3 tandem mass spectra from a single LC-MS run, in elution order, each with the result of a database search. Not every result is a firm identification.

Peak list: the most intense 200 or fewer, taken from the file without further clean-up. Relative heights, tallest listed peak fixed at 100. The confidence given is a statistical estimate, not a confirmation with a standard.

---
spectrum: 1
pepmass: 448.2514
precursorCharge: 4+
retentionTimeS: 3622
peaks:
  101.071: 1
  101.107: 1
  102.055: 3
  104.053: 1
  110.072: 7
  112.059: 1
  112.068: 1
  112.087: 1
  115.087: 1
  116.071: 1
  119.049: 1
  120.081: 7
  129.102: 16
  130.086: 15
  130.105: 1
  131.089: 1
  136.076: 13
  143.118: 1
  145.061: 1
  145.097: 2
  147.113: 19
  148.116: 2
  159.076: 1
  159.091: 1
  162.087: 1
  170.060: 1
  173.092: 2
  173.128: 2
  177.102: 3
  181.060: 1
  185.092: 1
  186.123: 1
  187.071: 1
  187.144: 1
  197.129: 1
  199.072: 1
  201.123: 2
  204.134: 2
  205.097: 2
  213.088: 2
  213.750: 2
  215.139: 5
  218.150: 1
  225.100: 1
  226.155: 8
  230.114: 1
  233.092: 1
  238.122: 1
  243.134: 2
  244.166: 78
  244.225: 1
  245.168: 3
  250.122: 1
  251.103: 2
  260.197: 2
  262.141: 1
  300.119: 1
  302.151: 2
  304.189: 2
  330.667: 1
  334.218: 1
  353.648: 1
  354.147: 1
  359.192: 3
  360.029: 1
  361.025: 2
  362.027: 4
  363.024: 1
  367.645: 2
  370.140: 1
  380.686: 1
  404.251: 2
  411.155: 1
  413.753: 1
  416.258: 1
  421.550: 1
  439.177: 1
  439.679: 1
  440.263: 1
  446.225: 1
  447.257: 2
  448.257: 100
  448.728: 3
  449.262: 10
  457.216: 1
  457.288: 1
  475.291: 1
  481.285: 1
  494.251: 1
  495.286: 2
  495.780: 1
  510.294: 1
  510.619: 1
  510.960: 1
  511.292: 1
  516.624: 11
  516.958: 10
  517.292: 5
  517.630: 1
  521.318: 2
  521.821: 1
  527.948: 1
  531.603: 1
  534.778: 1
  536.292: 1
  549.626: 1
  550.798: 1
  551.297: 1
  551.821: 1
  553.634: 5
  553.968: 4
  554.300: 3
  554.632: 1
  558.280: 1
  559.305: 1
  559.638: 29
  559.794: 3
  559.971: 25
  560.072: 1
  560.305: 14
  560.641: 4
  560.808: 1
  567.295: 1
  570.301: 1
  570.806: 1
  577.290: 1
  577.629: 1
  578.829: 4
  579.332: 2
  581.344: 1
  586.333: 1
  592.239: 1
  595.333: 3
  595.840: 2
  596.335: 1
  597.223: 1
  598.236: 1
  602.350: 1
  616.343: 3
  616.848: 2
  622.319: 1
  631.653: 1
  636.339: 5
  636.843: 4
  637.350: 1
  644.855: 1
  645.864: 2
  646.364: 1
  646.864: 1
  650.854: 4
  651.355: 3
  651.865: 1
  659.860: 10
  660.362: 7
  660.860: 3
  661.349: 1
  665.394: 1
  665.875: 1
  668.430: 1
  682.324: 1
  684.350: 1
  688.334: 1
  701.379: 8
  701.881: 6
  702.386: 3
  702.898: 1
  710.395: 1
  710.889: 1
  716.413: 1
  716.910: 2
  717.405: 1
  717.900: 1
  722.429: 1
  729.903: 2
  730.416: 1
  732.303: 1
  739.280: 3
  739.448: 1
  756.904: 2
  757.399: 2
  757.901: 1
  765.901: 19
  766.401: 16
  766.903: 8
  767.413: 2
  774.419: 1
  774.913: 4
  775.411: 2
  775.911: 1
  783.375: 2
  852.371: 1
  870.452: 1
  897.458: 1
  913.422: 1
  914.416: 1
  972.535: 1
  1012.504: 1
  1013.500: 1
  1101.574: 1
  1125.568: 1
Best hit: IESLRAIRYEISPDK - 70% / IESLRAIRYEISDPK - 20%
The order of two neighbouring residues is in doubt.
Peak labels (first sequence): 559.638 y14+++, 559.971 y14+++ 13C, 147.113 y1+, 129.102 y1-H2O+, 130.086 y1-NH3+, 560.305 y14+++ 13C2, 136.076 imm. Y, 516.624 y13+++, 516.958 y13+++ 13C, 517.292 y13+++ 13C2, 215.139 a2+, 560.641 y14+++ 13C3, 102.055 imm. E, 616.343 b10++, 359.192 y3+, 616.848 b10++ 13C, 148.116 y1+ 13C, 243.134 b2+, 559.305 y5+, 130.105 y1-H2O+ 13C, 101.107 imm. K, 446.225 y4+, 262.141 y2+, 551.821 b9++, 112.087 imm. R-NH3, 131.089 y1-NH3+ 13C, 300.119 internal SPD, 517.630 y13+++ 13C3, 581.344 b5-H2O+

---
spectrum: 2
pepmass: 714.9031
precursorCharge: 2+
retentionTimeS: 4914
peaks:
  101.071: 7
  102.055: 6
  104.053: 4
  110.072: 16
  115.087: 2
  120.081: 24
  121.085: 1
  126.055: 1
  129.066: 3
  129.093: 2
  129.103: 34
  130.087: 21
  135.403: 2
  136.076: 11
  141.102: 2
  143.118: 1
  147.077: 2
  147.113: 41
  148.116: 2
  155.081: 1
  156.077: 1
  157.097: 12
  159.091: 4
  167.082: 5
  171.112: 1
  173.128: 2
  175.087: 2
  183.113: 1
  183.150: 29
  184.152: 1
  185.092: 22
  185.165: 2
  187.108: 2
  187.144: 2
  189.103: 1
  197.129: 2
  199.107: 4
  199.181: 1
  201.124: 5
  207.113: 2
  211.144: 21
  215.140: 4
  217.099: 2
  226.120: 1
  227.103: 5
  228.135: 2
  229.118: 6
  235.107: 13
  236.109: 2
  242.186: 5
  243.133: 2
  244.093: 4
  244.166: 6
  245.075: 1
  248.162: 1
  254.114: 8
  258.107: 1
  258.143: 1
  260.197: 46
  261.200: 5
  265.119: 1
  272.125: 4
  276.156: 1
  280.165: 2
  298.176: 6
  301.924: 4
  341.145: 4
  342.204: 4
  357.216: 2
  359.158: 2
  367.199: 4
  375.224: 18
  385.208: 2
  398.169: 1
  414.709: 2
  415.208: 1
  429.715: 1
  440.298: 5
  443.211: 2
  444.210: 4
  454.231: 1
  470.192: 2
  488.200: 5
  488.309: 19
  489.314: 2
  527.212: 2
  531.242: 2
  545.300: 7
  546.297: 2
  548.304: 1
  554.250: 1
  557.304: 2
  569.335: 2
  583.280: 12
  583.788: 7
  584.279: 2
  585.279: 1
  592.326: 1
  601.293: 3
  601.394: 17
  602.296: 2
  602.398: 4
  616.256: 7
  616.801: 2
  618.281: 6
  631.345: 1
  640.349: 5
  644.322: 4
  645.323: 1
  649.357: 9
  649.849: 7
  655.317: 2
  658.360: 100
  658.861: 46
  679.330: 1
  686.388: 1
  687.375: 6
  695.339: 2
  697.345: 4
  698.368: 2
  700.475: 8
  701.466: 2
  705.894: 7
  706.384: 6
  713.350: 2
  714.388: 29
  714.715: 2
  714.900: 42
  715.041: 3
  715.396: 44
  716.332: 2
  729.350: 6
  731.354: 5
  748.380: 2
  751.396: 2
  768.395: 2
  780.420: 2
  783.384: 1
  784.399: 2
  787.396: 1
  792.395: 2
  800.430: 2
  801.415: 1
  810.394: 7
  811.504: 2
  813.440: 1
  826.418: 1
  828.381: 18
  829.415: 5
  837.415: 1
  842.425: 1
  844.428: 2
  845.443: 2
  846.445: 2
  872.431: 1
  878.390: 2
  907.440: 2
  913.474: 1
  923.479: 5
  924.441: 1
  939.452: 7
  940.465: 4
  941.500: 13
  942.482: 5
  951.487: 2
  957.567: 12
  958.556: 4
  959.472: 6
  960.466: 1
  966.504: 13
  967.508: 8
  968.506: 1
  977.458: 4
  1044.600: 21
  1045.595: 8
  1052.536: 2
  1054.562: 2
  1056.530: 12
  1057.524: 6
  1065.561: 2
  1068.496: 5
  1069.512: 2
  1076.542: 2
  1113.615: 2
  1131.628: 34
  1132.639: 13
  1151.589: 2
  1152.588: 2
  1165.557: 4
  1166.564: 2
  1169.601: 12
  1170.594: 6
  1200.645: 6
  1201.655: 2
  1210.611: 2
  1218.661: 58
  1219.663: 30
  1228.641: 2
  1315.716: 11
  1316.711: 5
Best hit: LPSSSEQVILDLK - 99%
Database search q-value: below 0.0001
Species: Mus musculus
Residues the ladder does not order: E6-Q7
Peak labels: 658.360 y12++, 1218.661 y11+, 260.197 y2+, 658.861 y12++ 13C, 715.396 precursor++ 13C, 714.900 precursor++, 147.113 y1+, 129.103 y1-H2O+, 1131.628 y10+, 1219.663 y11+ 13C, 183.150 a2+, 185.092 internal PS, 211.144 b2+, 1044.600 y9+, 130.087 y1-NH3+, 488.309 y4+, 375.224 y3+, 601.394 y5+, 941.500 b9+, 1132.639 y10+ 13C, 583.280 b6-H2O+, 157.097 internal PS-CO, 1169.601 b11+, 957.567 y8+, 1315.716 y12+, 649.357 y12-H2O++, 254.114 internal PSS-H2O, 1045.595 y9+ 13C, 101.071 imm. Q, 616.256 internal PSSSEQ, 705.894 precursor-H2O++, 810.394 b8-H2O+, 649.849 y12-NH3++, 1170.594 b11+ 13C, 229.118 internal LD, 298.176 b3+, 102.055 imm. E, 706.384 precursor-NH3++, 1200.645 y11-H2O+, 729.350 b7+, 488.200 internal PSSSE, 201.124 internal LD-CO, 261.200 y2+ 13C, 1316.711 y12+ 13C, 167.082 internal PS-H2O, 923.479 b9-H2O+, 242.186 y2-H2O+, 367.199 b4-H2O+, 444.210 internal SEQV, 272.125 internal PSS, 342.204 internal ILD, 602.398 y5+ 13C, 1201.655 y11-H2O+ 13C, 385.208 b4+, 357.216 y3-H2O+, 359.158 internal PSSS, 489.314 y4+ 13C, 584.279 b6-H2O+ 13C, 228.135 internal QV, 280.165 b3-H2O+, 148.116 y1+ 13C, 1151.589 b11-H2O+, 1113.615 y10-H2O+, 1152.588 b11-H2O+ 13C, 454.231 b5-H2O+, 258.107 internal EQ, 585.279 b6-H2O+ 13C2, 184.152 a2+ 13C

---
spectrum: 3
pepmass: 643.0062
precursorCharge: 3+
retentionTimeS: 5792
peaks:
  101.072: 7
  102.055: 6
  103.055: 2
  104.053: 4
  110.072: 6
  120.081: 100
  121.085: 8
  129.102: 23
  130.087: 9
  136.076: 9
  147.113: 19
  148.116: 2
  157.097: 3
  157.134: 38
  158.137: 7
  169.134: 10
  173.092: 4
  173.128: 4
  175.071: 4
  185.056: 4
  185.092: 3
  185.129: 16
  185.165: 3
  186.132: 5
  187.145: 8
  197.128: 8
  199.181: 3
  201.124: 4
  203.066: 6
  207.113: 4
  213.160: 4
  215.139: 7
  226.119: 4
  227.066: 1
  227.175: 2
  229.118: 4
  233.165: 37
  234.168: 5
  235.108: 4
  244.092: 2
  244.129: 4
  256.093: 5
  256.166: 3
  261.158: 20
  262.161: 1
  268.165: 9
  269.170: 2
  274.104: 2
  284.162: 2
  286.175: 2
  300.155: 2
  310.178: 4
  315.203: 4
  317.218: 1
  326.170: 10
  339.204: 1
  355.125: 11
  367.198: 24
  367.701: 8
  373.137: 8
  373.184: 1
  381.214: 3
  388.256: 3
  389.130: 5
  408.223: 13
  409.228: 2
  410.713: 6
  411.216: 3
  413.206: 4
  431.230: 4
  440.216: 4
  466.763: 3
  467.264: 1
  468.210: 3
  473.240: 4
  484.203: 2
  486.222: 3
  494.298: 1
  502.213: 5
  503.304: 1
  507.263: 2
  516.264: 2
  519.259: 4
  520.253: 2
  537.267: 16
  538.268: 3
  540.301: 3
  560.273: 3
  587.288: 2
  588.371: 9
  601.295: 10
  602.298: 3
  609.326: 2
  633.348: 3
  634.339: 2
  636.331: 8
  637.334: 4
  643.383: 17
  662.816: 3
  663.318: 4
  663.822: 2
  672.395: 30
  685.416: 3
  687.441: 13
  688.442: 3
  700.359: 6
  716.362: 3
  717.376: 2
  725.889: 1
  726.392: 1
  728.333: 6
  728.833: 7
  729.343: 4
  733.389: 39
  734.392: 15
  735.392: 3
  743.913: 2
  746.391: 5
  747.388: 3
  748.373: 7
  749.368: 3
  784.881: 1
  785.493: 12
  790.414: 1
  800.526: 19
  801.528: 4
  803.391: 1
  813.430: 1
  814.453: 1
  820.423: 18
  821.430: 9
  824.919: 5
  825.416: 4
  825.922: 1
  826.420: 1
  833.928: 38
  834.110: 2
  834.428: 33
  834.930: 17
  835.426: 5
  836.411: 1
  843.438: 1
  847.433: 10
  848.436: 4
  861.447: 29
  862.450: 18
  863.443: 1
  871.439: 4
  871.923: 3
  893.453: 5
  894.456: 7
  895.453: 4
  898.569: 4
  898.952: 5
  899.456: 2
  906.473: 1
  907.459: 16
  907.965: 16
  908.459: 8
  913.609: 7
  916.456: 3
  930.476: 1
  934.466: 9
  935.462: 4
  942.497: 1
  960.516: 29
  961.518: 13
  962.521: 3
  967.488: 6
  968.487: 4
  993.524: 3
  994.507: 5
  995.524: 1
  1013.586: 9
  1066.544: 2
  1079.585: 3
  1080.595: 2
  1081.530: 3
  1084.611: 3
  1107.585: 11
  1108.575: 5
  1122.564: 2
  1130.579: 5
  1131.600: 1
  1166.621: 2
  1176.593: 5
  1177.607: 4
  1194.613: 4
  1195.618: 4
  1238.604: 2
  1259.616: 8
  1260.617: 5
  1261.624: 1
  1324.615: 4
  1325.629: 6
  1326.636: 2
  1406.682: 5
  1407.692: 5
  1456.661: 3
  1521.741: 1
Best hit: LFSERIDVFSPVEFNK - 99%
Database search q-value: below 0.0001
Species: Mus musculus
Residues the ladder does not order: R5-D7
Peak labels: 120.081 imm. F, 733.389 y6+, 833.928 b14++, 233.165 a2+, 834.428 b14++ 13C, 960.516 b8+, 861.447 b7+, 367.198 y6++, 129.102 y1-H2O+, 261.158 b2+, 147.113 y1+, 820.423 y7+, 862.450 b7+ 13C, 834.930 b14++ 13C2, 907.965 y15++ 13C, 537.267 y4+, 907.459 y15++, 734.392 y6+ 13C, 408.223 y3+, 961.518 b8+ 13C, 1107.585 b9+, 326.170 internal PVE, 169.134 internal PV-CO, 821.430 y7+ 13C, 130.087 y1-NH3+, 908.459 y15++ 13C2, 121.085 imm. F 13C, 367.701 y6++ 13C, 197.128 internal PV, 636.331 y5+, 102.055 imm. E, 410.713 y7++, 967.488 y8+, 234.168 a2+ 13C, 898.952 y15-NH3++, 835.426 b14++ 13C3, 824.919 b14-H2O++, 1194.613 b10+, 519.259 y4-H2O+, 431.230 b7++, 413.206 internal SPVE, 207.113 internal FS-CO, 201.124 internal ID-CO, 244.129 y2-NH3+, 825.416 b14-H2O++ 13C, 229.118 internal ID, 473.240 internal PVEF, 235.108 internal FS, 968.487 y8+ 13C, 1195.618 b10+ 13C, 637.334 y5+ 13C, 716.362 y6-NH3+, 1079.585 a9+, 962.521 b8+ 13C2, 411.216 y7++ 13C, 157.097 internal SP-CO, 735.392 y6+ 13C2, 185.092 internal SP, 538.268 y4+ 13C, 899.456 y15-NH3++ 13C, 409.228 y3+ 13C, 148.116 y1+ 13C, 1080.595 a9+ 13C, 717.376 y12-NH3++, 520.253 internal FSER, 284.162 internal SPV, 1166.621 a10+, 843.438 b7-H2O+, 942.497 b8-H2O+, 373.184 internal SER, 826.420 b14-H2O++ 13C3, 725.889 y12++, 803.391 y7-NH3+, 790.414 y13++, 825.922 b14-H2O++ 13C2, 262.161 b2+ 13C, 726.392 y12++ 13C
Probably mixed in: EDQILVSLAGLK (2+), giving 317.218 y3+, 373.137 b3+, 388.256 y4+, 486.222 b4+, 588.371 y6+, 687.441 y7+, 800.526 y8+, 913.609 y9+

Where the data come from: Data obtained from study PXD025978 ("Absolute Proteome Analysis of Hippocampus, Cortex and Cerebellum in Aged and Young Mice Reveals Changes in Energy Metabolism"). Species sampled: Mus musculus. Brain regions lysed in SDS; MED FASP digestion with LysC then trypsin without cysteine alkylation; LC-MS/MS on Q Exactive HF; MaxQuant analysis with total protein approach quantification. Sample details: strain: C57BL/10J; extract: SDS lysate, MED FASP LysC and trypsin digest. The peptides result from digestion with trypsin. The fragmentation method was HCD, and the measurements were made on Q Exactive HF.